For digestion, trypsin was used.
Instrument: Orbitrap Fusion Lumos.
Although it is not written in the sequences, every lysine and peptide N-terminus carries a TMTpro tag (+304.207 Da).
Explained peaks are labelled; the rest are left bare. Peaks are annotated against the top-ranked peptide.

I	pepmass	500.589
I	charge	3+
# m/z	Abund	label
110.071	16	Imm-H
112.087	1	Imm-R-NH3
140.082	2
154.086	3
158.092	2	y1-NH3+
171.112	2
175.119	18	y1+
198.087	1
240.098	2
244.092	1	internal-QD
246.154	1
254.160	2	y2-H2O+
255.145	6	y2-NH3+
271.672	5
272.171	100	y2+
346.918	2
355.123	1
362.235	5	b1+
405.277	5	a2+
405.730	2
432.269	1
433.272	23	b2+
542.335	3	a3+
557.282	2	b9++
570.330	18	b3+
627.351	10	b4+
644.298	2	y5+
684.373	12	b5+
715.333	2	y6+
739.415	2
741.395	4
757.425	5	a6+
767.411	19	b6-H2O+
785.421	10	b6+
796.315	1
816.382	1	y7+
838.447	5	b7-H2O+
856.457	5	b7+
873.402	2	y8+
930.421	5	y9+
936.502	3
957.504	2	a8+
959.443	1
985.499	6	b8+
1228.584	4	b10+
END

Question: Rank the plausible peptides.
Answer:
  GAHGGTAEQDPR (secure, 99%)

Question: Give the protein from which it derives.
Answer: Band 4.1-like protein 2 (Epb41l2, O70318), residues 811 to 822.

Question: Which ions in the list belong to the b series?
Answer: b1, b2, b3, b4, b5, b6, b7, b8, b9 and b10.

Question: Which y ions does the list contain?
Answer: y1, y2, y5, y6, y7, y8 and y9.

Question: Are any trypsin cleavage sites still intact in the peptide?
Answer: Zero.